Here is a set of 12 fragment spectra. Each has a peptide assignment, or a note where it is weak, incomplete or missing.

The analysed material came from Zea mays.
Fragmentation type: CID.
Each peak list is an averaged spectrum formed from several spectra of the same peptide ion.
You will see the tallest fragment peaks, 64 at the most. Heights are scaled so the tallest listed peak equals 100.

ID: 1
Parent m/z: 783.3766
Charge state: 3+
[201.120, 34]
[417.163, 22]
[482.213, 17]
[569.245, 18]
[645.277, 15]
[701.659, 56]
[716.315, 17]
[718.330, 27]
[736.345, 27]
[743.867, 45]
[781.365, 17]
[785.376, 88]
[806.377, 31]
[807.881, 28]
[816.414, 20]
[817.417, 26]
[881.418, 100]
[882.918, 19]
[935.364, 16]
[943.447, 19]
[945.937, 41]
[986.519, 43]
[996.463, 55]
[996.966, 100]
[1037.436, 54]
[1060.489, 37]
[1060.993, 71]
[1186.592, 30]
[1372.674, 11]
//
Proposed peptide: DLQTEFQNWEAGLNSDQKPK (secure)
Backbone bonds with an ion: 10 of 19
Stretches of unproven order: D1-L2, E10-A11, G12-L13, N14-K20
Peak annotations:
- a2+, 201.120
- b5-H2O+, 569.245
- b6-H2O+, 716.315
- y13++, 743.867
- y14++, 807.881
- y7+, 816.414
- y15++, 881.418
- y16++, 945.937
- y9+, 986.519
- y17++, 996.463
- y17++ M+1, 996.966
- y18++, 1060.489
- y18++ M+1, 1060.993
- y11+, 1186.592
- y12+, 1372.674

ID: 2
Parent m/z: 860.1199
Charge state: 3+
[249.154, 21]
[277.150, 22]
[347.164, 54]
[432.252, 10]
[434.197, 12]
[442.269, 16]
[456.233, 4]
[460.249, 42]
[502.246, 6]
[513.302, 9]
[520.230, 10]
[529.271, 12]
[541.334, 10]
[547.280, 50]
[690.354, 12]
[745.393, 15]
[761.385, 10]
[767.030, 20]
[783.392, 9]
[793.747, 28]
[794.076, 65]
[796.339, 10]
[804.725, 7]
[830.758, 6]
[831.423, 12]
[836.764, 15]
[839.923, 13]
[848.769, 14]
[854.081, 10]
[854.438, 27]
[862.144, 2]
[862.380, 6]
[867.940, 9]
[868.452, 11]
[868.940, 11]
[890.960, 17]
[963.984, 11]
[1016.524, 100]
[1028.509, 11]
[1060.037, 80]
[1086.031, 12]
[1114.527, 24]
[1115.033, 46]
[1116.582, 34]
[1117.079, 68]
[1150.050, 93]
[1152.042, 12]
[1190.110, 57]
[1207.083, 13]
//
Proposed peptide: AQFLSPSLFHFYDRPLNIVEGK (probable)
Backbone bonds with an ion: 6 of 21
Stretches of unproven order: A1-Q2, P6-L8, F9-D13, R14-K22
Peak annotations:
- b3+, 347.164
- a4+, 432.252
- int. NIVE, 456.233
- b4+, 460.249
- y9++, 513.302
- b5-H2O+, 529.271
- b5+, 547.280
- y20+++, 793.747
- y20+++ M+1, 794.076
- precursor-NH3+++, 854.438
- y14++, 867.940
- y14++ M+1, 868.452
- y14++ M+2, 868.940
- y17++, 1016.524
- y18++, 1060.037
- y19++, 1116.582
- y19++ M+1, 1117.079
- y20++, 1190.110

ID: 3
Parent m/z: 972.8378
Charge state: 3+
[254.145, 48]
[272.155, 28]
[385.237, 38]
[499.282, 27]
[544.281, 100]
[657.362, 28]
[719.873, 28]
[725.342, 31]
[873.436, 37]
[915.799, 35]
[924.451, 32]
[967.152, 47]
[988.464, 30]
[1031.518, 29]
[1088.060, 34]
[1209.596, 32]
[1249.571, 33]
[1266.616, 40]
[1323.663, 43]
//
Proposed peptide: ATVLNNELTIVASEIVNFDSELPHYK (probable)
Backbone bonds with an ion: 11 of 25
Stretches of unproven order: A1-V3, N6-E7, T9-I10, V11-V16, N17-F18, S20-E21, P23-K26
Peak annotations:
- b3-H2O+, 254.145
- b3+, 272.155
- b4+, 385.237
- b5+, 499.282
- y4+, 544.281
- y5+, 657.362
- b7-NH3+, 725.342
- y7+, 873.436
- y16++, 924.451
- precursor-NH3+++, 967.152
- y8+, 988.464
- y18++, 1031.518
- y19++, 1088.060
- y21++, 1209.596
- y10+, 1249.571
- y22++, 1266.616

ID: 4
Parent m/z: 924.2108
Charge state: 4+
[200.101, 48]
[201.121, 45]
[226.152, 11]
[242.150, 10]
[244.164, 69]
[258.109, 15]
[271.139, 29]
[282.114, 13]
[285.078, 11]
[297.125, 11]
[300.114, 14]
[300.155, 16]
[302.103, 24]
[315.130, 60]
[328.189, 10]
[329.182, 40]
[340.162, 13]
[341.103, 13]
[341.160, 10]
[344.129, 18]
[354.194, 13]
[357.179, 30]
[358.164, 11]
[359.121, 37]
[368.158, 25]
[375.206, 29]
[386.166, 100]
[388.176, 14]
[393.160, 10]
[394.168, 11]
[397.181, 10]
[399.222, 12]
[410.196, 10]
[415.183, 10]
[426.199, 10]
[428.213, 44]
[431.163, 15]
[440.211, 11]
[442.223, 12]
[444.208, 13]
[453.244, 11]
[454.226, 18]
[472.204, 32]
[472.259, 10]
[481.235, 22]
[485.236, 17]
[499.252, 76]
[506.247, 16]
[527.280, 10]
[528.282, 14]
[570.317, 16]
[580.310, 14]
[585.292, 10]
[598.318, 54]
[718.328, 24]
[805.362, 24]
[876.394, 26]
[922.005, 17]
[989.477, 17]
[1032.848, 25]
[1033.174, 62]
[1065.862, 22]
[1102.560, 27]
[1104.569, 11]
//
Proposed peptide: AAGADIVGGEDLIEQIKGGFMEFDKLIASPDMMPK (probable)
Backbone bonds with an ion: 13 of 34
Stretches of unproven order: A1-G3, G8-K25, P30-D31, P34-K35
Peak annotations:
- b3+, 200.101
- y2-H2O+, 226.152
- int. QI, 242.150
- y2+, 244.164
- int. EQ, 258.109
- b4+, 271.139
- int. SPD, 300.114
- int. ADI, 300.155
- int. GED, 302.103
- int. AGAD, 315.130
- int. DIV, 328.189
- int. PDM, 344.129
- int. GADI, 357.179
- int. EDL, 358.164
- int. GGED, 359.121
- b5-H2O+, 368.158
- y3+, 375.206
- b5+, 386.166
- int. GGFM, 393.160
- int. ADIV, 399.222
- int. GEDL, 415.183
- int. SPDM, 431.163
- b6-H2O+, 481.235
- b6+, 499.252
- y4+, 506.247
- a7+, 570.317
- b7-H2O+, 580.310
- b7+, 598.318
- y6+, 718.328
- y7+, 805.362
- y8+, 876.394
- y9+, 989.477
- y28+++, 1032.848
- y28+++ M+1, 1033.174
- y29+++, 1065.862
- y10+, 1102.560

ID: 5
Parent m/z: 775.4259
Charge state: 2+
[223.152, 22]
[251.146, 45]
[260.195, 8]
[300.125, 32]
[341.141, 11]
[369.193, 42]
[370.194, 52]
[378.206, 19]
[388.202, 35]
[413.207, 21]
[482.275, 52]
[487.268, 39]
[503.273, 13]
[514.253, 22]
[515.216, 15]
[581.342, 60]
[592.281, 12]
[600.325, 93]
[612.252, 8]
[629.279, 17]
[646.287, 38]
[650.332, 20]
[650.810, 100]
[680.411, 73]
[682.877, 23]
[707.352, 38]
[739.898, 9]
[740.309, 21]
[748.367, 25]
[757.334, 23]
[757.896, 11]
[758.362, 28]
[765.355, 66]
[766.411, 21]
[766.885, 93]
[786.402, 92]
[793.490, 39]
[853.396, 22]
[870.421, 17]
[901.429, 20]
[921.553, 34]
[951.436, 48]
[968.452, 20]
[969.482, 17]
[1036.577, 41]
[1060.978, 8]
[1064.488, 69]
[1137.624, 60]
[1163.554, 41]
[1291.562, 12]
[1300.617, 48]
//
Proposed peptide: ANNLTDQIVVIHGR (secure)
Backbone bonds with an ion: 11 of 13
Stretches of unproven order: H12-R14
Peak annotations:
- int. IH-CO, 223.152
- int. IH, 251.146
- b3+, 300.125
- y3+, 369.193
- b4+, 413.207
- y4+, 482.275
- b5+, 514.253
- y5+, 581.342
- b6-NH3+, 612.252
- b6+, 629.279
- y6+, 680.411
- y12++, 682.877
- y13++, 739.898
- b7-NH3+, 740.309
- b7+, 757.334
- precursor-H2O++, 766.411
- y7+, 793.490
- b8-NH3+, 853.396
- b8+, 870.421
- y8+, 921.553
- b9+, 969.482
- y9+, 1036.577
- y10+, 1137.624

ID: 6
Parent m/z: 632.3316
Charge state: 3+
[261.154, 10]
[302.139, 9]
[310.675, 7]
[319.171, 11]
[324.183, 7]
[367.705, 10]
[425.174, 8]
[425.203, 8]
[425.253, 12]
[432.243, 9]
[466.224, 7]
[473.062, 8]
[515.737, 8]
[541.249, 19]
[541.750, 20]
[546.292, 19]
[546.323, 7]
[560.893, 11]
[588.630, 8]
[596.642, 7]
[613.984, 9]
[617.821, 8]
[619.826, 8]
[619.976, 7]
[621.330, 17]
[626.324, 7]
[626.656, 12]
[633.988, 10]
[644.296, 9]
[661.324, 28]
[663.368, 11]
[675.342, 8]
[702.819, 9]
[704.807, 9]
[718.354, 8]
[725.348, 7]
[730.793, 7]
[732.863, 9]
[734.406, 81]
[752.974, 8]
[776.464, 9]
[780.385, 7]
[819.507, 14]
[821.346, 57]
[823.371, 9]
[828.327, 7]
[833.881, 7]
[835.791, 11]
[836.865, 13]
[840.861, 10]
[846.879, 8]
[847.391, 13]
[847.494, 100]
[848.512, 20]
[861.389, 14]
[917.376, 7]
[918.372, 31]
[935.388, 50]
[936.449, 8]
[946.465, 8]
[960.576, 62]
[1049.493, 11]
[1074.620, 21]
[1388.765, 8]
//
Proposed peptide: AGLHELLLLNC[Carbamidomethyl]DNISGR (secure)
Backbone bonds with an ion: 9 of 16
Stretches of unproven order: A1-L6, S15-R17
Peak annotations:
- y3-NH3+, 302.139
- y3+, 319.171
- b7++, 367.705
- y4+, 432.243
- y9-H2O++, 515.737
- y5+, 546.292
- b11++, 617.821
- b6+, 621.330
- precursor-H2O+++, 626.324
- precursor-NH3+++, 626.656
- y6-NH3+, 644.296
- y6+, 661.324
- b12++, 675.342
- b7+, 734.406
- b14-NH3++, 780.385
- a8+, 819.507
- y7+, 821.346
- b8+, 847.494
- b8+ M+1, 848.512
- y8-H2O+, 917.376
- y8-NH3+, 918.372
- y8+, 935.388
- b9+, 960.576
- b10+, 1074.620

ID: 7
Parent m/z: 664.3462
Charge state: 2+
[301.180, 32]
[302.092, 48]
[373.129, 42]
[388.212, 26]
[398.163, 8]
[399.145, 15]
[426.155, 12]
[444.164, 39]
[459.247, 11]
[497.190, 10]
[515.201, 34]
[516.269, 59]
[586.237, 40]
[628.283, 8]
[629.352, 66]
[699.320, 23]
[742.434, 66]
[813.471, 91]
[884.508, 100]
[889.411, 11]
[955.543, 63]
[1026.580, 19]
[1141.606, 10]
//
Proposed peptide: DADAAAALLGASPGK (secure)
Backbone bonds with an ion: 11 of 14
Stretches of unproven order: D1-A2, P13-K15
Peak annotations:
- y3+, 301.180
- b3+, 302.092
- b4+, 373.129
- y4+, 388.212
- b5-H2O+, 426.155
- b5+, 444.164
- y5+, 459.247
- b6-H2O+, 497.190
- b6+, 515.201
- y6+, 516.269
- b7+, 586.237
- y7+, 629.352
- b8+, 699.320
- y8+, 742.434
- y9+, 813.471
- y10+, 884.508
- y11+, 955.543
- y12+, 1026.580
- y13+, 1141.606

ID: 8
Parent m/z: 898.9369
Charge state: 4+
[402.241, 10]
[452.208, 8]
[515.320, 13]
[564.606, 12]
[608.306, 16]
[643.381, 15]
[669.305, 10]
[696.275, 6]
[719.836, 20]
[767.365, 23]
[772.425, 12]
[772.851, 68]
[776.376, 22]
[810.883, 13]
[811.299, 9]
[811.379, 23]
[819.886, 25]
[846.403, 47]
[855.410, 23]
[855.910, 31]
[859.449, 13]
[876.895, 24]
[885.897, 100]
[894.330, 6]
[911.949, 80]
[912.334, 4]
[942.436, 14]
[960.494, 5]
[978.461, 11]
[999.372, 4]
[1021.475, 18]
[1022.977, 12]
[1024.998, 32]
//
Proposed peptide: AMASHHSM[Oxidation]IILETLSAIPEPQDEDTSEQLLNR (uncertain); or AM[Oxidation]ASHHSMIILETLSAIPEPQDEDTSEQLLNR (outside chance)
The site of the modification is ambiguous.
Peak annotations, assuming the first:
- y3+, 402.241
- int. PEPQ, 452.208
- y4+, 515.320
- b17+++, 608.306
- y5+, 643.381
- b12++, 669.305
- int. PEPQDE, 696.275
- b13++, 719.836
- b14-H2O++, 767.365
- y6+, 772.425
- y13++, 772.851
- b14++, 776.376
- b15-H2O++, 810.883
- b15-H2O++ M+1, 811.379
- b15++, 819.886
- b16-H2O++, 846.403
- b16++, 855.410
- b16++ M+1, 855.910
- y7+, 859.449
- y15-H2O++, 876.895
- y15++, 885.897
- b17++, 911.949
- y16++, 942.436
- y8+, 960.494
- y18++, 1021.475
- b19++, 1024.998

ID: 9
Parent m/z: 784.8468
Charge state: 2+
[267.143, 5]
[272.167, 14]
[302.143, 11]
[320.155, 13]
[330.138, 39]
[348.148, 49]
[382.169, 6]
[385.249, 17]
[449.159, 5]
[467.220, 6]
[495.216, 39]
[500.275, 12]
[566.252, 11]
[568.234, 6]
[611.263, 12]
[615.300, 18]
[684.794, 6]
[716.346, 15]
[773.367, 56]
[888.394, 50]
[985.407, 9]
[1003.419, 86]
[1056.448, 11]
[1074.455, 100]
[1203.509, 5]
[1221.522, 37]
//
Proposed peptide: [Acetyl]-ASFFADDGTDDLPR (secure)
Backbone bonds with an ion: 11 of 13
Stretches of unproven order: A1-S2, P13-R14
Peak annotations:
- y2+, 272.167
- a3+, 320.155
- b3-H2O+, 330.138
- b3+, 348.148
- int. SFF, 382.169
- y3+, 385.249
- int. FADD, 449.159
- a4+, 467.220
- b4+, 495.216
- y4+, 500.275
- b5+, 566.252
- y11++, 611.263
- y5+, 615.300
- y12++, 684.794
- y6+, 716.346
- y7+, 773.367
- y8+, 888.394
- y9-H2O+, 985.407
- y9+, 1003.419
- y10-H2O+, 1056.448
- y10+, 1074.455
- y11-H2O+, 1203.509
- y11+, 1221.522

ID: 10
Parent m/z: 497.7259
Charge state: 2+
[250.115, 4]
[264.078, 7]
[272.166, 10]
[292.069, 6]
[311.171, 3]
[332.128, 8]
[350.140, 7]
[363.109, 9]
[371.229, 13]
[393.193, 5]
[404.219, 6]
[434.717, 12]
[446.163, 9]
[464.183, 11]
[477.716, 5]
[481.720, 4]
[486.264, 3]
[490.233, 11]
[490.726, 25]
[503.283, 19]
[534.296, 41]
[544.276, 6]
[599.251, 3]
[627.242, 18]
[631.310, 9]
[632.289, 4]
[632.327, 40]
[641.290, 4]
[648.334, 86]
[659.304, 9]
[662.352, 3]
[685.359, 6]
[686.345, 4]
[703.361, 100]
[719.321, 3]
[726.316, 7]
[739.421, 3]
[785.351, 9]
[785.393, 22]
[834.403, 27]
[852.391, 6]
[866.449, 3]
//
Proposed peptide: C[Carbamidomethyl]MAEVTQR (secure)
Backbone bonds with an ion: 5 of 7
Stretches of unproven order: T6-R8
Peak annotations:
- a2+, 264.078
- b2+, 292.069
- b3+, 363.109
- y3+, 404.219
- y4-NH3+, 486.264
- y4+, 503.283
- y5+, 632.327
- y6-H2O+, 685.359
- y6-NH3+, 686.345
- y6+, 703.361
- y7+, 834.403

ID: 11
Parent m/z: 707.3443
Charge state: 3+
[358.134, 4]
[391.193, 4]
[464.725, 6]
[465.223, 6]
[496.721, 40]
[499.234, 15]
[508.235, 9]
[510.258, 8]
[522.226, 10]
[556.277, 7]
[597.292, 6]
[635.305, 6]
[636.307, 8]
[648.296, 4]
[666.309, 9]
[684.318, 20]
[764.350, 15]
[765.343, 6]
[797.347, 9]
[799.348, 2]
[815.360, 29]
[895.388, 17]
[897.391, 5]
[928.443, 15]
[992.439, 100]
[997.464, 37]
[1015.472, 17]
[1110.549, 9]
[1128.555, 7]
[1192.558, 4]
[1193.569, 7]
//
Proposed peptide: AHSTISSMLSLPMELMTDR (secure)
Backbone bonds with an ion: 12 of 18
Stretches of unproven order: A1-I5, T17-R19
Peak annotations:
- int. PME, 358.134
- y3+, 391.193
- b9++, 464.725
- b9++ M+1, 465.223
- y8++, 496.721
- b10-H2O++, 499.234
- b10++, 508.235
- b5+, 510.258
- y4+, 522.226
- b6+, 597.292
- y5+, 635.305
- b7-H2O+, 666.309
- b7+, 684.318
- y6+, 764.350
- y6+ M+1, 765.343
- b8-H2O+, 797.347
- b8+, 815.360
- y7+, 895.388
- b9+, 928.443
- y8+, 992.439
- b10-H2O+, 997.464
- b10+, 1015.472
- b11-H2O+, 1110.549
- b11+, 1128.555
- y10+, 1192.558

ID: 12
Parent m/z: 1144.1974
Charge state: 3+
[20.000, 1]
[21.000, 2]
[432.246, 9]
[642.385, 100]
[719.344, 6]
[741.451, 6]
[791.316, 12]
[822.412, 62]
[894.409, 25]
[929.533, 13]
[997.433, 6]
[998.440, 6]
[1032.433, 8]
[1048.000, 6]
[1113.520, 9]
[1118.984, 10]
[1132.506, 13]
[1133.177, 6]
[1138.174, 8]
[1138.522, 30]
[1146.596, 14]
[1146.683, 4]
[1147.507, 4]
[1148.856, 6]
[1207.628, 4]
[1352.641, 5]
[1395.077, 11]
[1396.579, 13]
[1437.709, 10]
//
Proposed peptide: AGGSDHQETNNLNNELDLASSSSC[Carbamidomethyl]STVPLAVSR (uncertain)
Peak annotations:
- y4+, 432.246
- y6+, 642.385
- y14++, 719.344
- y7+, 741.451
- b15++, 791.316
- y9+, 929.533
- b19++, 997.433
- b20-NH3++, 1032.433
- b22-H2O++, 1118.984
- precursor-H2O+++, 1138.174
- precursor-NH3+++, 1138.522
- b27++, 1395.077
- y14+, 1437.709